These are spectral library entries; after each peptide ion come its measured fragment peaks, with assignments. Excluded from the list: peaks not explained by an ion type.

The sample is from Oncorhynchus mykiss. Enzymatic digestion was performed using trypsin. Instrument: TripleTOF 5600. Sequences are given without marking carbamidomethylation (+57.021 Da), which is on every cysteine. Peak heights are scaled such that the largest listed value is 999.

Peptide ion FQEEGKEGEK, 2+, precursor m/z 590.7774
248.137	24	a2
258.146	35	y2-H2O
259.107	75	b2-NH3
276.132	272	b2
315.165	35	y3-H2O
333.176	71	y3
444.204	83	y4-H2O
462.224	47	y4
629.330	71	y6-H2O
647.334	202	y6
758.379	47	y7-H2O
776.374	316	y7
848.388	35	b7
887.399	319	b8-H2O
905.423	999	y8
1016.454	189	y9-NH3
1033.476	48	y9
How sure: 99%

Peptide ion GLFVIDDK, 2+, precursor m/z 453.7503
219.149	76	int. FV-CO
247.142	38	int. FV
262.139	215	y2
318.184	76	b3
368.696	86	y6^2
377.167	153	y3
490.253	547	y4
589.320	476	y5
718.375	23	y6-H2O
736.386	999	y6
How sure: 99%

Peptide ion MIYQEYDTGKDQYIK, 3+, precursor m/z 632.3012
217.138	970	a2
245.133	253	b2
249.162	47	int. IY-CO
260.197	94	y2
277.153	53	int. IY
279.100	46	int. YD
421.171	174	int. YQE
423.254	40	y3
476.752	41	y8^2
520.238	40	int. DQYI
533.305	40	y4-H2O
534.287	60	y4-NH3
536.244	40	b4
551.321	88	y4
666.346	93	y5
671.317	53	y11-H2O^2
680.327	127	y11^2
735.359	80	y12-H2O^2
744.358	181	y12^2
794.431	40	y6
816.874	53	y13-H2O^2
851.469	168	y7
952.502	311	y8
1067.540	230	y9
1213.555	47	y10-NH3
1230.607	301	y10
1341.645	66	y11-H2O
1359.627	288	y11
1470.685	140	y12-NH3
1650.760	999	y13
1763.850	202	y14
How sure: 99%

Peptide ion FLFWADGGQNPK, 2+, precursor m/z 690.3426
233.167	797	a2
244.162	308	y2
261.161	979	b2
583.288	175	y6-NH3
600.304	533	y6
715.334	443	y7
762.374	133	b6-H2O
786.380	999	y8
972.449	444	y9
1102.483	133	y10-NH3
1119.517	885	y10
How sure: 99%

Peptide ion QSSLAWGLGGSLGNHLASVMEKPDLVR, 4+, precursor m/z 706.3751
303.128	114	b3
309.130	133	int. GNH
387.266	310	y3
398.199	138	b4-H2O
399.186	252	b4-NH3
469.245	199	b5-H2O
470.232	255	b5-NH3
485.275	138	y4-NH3
582.322	137	y5-NH3
599.351	999	y5
656.311	98	b6-NH3
712.348	199	b7-H2O
727.444	319	y6
730.362	98	b7
856.493	145	y7
962.007	99	y18^2
975.495	98	b20-NH3^2
987.539	438	y8
1173.637	218	y10
1244.659	458	y11
1357.762	125	y12
1665.868	99	y15
1980.050	199	y19
How sure: 99%